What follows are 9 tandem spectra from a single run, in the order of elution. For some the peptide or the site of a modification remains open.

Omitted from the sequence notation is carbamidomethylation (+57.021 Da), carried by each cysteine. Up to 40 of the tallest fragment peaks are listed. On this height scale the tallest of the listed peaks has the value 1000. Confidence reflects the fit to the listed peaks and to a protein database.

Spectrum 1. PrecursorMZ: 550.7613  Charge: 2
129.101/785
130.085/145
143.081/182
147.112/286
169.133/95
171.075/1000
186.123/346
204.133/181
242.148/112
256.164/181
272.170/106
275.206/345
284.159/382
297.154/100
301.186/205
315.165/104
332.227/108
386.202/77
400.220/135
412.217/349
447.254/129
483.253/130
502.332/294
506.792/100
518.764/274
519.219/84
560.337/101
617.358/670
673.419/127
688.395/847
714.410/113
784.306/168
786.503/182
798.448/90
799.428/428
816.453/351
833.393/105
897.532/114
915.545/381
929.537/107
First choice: M(ox)RPGM(diox)YIGK (35%) or other (65%)
Peak labels: y1 = 147.112; y2 = 204.133; b6 = 784.306; y1-H2O = 129.101; y1-NH3 = 130.085; y2-H2O = 186.123; b7-CH4SO = 833.393; p-CH4SO^2+ = 518.764

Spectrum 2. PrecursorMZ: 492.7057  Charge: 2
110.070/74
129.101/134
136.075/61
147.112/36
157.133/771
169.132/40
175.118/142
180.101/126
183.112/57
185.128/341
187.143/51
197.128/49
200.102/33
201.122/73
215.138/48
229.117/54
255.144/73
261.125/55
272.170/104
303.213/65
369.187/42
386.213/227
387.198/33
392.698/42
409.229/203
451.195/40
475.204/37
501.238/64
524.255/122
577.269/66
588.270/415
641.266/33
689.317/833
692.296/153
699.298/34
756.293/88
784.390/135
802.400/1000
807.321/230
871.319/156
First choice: IDDW(kyn)EM(ox)R (40%) or other (60%)
Peak labels: y1 = 175.118; y3 = 451.195; y4 = 641.266; y5 = 756.293; y6 = 871.319; b2 = 229.117; y3-CH4SO = 387.198; y4-CH4SO = 577.269; y5-CH4SO = 692.296; y6-CH4SO = 807.321; a2 = 201.122

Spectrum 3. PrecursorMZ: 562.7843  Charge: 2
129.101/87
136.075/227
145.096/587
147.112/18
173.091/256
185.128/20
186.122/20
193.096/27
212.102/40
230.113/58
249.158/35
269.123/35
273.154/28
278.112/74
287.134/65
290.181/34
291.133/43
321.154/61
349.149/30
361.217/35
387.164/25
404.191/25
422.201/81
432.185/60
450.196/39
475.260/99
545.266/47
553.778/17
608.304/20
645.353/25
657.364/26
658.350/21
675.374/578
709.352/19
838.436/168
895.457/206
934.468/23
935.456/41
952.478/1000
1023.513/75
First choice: TAGGYISNASR(me2) (90%)
Elemental formula: C47H77N15O17
Mass error: -7.2 ppm
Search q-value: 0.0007
From protein: SusC-like TonB-dependent receptor (Fjoh_4814, A5FAF5)
Peak labels: y2 = 290.181; y3 = 361.217; y4 = 475.260; y6 = 675.374; y7 = 838.436; y8 = 895.457; y9 = 952.478; y10 = 1023.513; b2 = 173.091; b3 = 230.113; b4 = 287.134; b5 = 450.196; y1-NH3 = 186.122; y2-NH3 = 273.154; y6-H2O = 657.364; y6-NH3 = 658.350; y9-H2O = 934.468; y9-NH3 = 935.456; b3-H2O = 212.102; b4-H2O = 269.123; b5-H2O = 432.185; b6-H2O = 545.266; a2 = 145.096; a5 = 422.201; p-H2O^2+ = 553.778; internal-GGY = 278.112; internal-AGGY = 349.149; immonium Y = 136.075

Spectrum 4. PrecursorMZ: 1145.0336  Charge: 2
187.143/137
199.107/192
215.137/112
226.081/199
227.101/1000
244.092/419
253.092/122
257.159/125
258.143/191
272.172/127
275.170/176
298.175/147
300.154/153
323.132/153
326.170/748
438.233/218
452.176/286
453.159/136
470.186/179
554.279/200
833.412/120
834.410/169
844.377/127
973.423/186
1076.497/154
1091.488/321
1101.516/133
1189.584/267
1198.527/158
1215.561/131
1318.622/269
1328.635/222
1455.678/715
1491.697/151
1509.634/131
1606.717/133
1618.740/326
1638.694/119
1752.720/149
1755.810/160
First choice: ENPEVIDYLNKENEYYQK isolated at M+1 (99%)
Elemental formula: C102H150N24O36
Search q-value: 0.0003
From protein: Proline-specific endopeptidase (Fjoh_2556, A5FGU1)
Peak labels: y2 = 275.170; y3 = 438.233; y6 = 844.377; y7 = 973.423; y8 = 1101.516; y9 = 1215.561; y10 = 1328.635; y11 = 1491.697; y12 = 1606.717; b2 = 244.092; b4 = 470.186; y2-H2O = 257.159; y2-NH3 = 258.143; y9-NH3 = 1198.527; b2-H2O = 226.081; b3-H2O = 323.132; b4-H2O = 452.176; b4-NH3 = 453.159; internal-PEV = 326.170; internal-PEVID = 554.279

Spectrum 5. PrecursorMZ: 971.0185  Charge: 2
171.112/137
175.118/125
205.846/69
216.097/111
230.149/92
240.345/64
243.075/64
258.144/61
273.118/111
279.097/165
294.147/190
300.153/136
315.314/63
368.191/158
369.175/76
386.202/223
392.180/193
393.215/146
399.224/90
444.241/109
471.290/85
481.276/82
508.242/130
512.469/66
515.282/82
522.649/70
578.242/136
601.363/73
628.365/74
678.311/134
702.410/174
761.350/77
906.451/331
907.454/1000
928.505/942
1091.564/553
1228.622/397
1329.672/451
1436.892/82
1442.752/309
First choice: IGSQILTHYPETVE(me)IAR (85%) or other (15%)
Elemental formula: C87H141N23O27
Mass error: -7.4 ppm
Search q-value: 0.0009
From protein: Mg-chelatase subunit ChlI-like protein (Fjoh_4336, A5FBS5)
Peak labels: y1 = 175.118; y5 = 601.363; y6 = 702.410; y8 = 928.505; y9 = 1091.564; y10 = 1228.622; y11 = 1329.672; y12 = 1442.752; b2 = 171.112; b3 = 258.144; b4 = 386.202; b4-H2O = 368.191; b4-NH3 = 369.175; b5-H2O = 481.276; a3 = 230.149; internal-SQ = 216.097; internal-GSQ = 273.118

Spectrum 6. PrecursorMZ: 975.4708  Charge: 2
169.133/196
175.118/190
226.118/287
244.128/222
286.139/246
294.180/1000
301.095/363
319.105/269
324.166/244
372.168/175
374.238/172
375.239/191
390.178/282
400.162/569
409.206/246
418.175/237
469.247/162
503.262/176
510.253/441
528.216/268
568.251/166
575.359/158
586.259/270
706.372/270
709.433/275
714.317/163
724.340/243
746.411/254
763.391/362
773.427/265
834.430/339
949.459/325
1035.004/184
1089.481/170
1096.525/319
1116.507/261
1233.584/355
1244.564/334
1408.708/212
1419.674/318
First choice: (carb)-VGSMISVHFDAGPVTDFK (35%) or other (65%)
Peak labels: y2 = 294.180; y3 = 409.206; y4 = 510.253; y6 = 706.372; y7 = 763.391; y8 = 834.430; y9 = 949.459; y10 = 1096.525; y11 = 1233.584; y13 = 1419.674; b4 = 418.175; b10 = 1116.507; b12 = 1244.564; b4-H2O = 400.162; a4 = 390.178; internal-AGP = 226.118; internal-SVH = 324.166

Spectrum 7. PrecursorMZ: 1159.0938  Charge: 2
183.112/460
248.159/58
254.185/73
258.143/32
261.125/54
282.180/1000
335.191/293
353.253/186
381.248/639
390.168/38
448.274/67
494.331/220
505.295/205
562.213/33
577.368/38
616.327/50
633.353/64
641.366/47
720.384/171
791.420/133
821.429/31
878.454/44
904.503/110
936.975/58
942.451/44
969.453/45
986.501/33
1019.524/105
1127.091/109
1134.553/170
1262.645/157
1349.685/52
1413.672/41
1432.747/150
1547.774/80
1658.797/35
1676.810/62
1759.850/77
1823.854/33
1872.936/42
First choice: (+26)-VGVVLM(ox)EDGLKDDLASQGISTK (90%)
Mass error: -6.6 ppm
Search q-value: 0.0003
From protein: DUF4276 family protein (Fjoh_3707, A5FDK7)
Peak labels: y2 = 248.159; y3 = 335.191; y4 = 448.274; y5 = 505.295; y6 = 633.353; y7 = 720.384; y8 = 791.420; y9 = 904.503; y10 = 1019.524; y11 = 1134.553; y12 = 1262.645; y14 = 1432.747; y15 = 1547.774; y16 = 1676.810; y17 = 1823.854; b2 = 183.112; b3 = 282.180; b4 = 381.248; b5 = 494.331; b6 = 641.366; b9 = 942.451; b13 = 1413.672; y6-NH3 = 616.327; y16-H2O = 1658.797; y17-CH4SO = 1759.850; y18-CH4SO = 1872.936; b6-CH4SO = 577.368; b9-CH4SO = 878.454; b13-CH4SO = 1349.685; a3 = 254.185; a4 = 353.253; p-CH4SO^2+ = 1127.091; internal-GIS = 258.143; internal-LM(ox) = 261.125; internal-LM(ox)E = 390.168

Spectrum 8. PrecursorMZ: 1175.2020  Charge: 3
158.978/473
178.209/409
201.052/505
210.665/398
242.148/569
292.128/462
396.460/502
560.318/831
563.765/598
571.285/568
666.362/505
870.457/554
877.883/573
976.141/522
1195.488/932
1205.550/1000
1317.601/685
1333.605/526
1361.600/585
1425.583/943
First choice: RIN(deam)GEGEGM(ox)SFTEFTYQLIQGYDFYHLYK (80%) or other (20%)
Peak labels: y4 = 560.318; y6 = 870.457; y9 = 1205.550; y10 = 1333.605; b5 = 571.285; b11 = 1195.488; b13 = 1425.583; internal-QL = 242.148; internal-YQ = 292.128

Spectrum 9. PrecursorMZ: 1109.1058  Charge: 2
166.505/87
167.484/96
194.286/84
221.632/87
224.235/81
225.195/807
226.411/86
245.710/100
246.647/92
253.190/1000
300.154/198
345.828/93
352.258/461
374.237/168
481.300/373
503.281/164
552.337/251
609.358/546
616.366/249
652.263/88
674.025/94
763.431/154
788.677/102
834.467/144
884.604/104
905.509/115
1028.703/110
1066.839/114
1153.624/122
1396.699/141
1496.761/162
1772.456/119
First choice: (+26)-LLVEAGIVNEFTAAFIEQVK (90%)
Mass error: -5.5 ppm
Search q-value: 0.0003
From protein: Aldehyde dehydrogenase (Fjoh_4244, A5FC19)
Peak labels: y3 = 374.237; y4 = 503.281; y5 = 616.366; y6 = 763.431; y7 = 834.467; y8 = 905.509; y10 = 1153.624; y12 = 1396.699; b2 = 253.190; b3 = 352.258; b4 = 481.300; b5 = 552.337; b6 = 609.358; a2 = 225.195; internal-VEA = 300.154

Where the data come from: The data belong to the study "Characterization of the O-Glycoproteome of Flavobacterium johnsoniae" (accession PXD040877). The sample was sourced from Flavobacterium johnsoniae UW101. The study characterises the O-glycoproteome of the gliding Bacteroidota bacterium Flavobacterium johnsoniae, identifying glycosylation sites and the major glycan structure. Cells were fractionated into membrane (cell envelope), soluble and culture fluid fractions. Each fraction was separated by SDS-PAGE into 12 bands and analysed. Conditions of this sample: strain: UW101; material: soluble fraction; extract: SDS-PAGE gel bands, trypsin digest. Digestion enzyme: trypsin. The peptides were measured on Orbitrap Fusion Lumos.